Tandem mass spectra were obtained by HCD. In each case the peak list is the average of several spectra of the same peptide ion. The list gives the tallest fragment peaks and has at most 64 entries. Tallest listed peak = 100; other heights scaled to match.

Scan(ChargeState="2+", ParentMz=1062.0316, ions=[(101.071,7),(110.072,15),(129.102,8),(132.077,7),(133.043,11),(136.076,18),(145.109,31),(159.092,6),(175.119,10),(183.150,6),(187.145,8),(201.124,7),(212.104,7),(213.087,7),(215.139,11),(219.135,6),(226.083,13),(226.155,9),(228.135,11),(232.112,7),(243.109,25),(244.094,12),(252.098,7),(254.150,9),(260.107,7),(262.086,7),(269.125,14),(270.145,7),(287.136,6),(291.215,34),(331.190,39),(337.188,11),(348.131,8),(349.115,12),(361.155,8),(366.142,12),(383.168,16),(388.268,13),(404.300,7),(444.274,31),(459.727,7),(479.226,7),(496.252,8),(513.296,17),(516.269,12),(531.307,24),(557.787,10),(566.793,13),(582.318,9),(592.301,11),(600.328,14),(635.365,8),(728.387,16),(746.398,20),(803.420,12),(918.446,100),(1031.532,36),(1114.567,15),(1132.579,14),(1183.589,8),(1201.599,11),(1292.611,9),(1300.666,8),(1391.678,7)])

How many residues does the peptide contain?
It contains 18 residues.

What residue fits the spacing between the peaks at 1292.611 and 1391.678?
The spacing of 99.067 matches valine (V), whose residue mass is 99.068.

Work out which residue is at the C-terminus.
It is serine (S).

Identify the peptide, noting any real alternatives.
[iTRAQ4plex]-WISSQGDITC[Carbamidomethyl]VLNQGTIS
Chance of being right: 99%

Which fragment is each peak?
imm(Q) 101.07, imm(C(cam)) 133.04, whole tag 145.11, imm(W) 159.09, int(IT-CO) 187.15, y2-H2O+ 201.12, int(IT) 215.14, y2+ 219.14, int(LN) 228.14, int(C[Carbamidomethyl]V-CO) 232.11, int(NQ) 243.11, int(C[Carbamidomethyl]V) 260.11, int(TC[Carbamidomethyl]) 262.09, int(QGT-H2O) 269.13, int(QGT) 287.14, b1+ 331.19, int(TC[Carbamidomethyl]V) 361.16, b2+ 444.27, b3-H2O+ 513.30, b3+ 531.31, b4-H2O+ 600.33, b5-H2O+ 728.39, b5+ 746.40, b6+ 803.42, b7+ 918.45, b8+ 1031.53, b9-H2O+ 1114.57, b9+ 1132.58, b10+ 1292.61, b11+ 1391.68

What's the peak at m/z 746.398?
At m/z 746.398 the ion is b5+, which denotes the first 5 residues (WISSQ), charge 1+.

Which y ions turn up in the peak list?
y2.

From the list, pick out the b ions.
b1, b2, b3, b5, b6, b7, b8, b9, b10 and b11.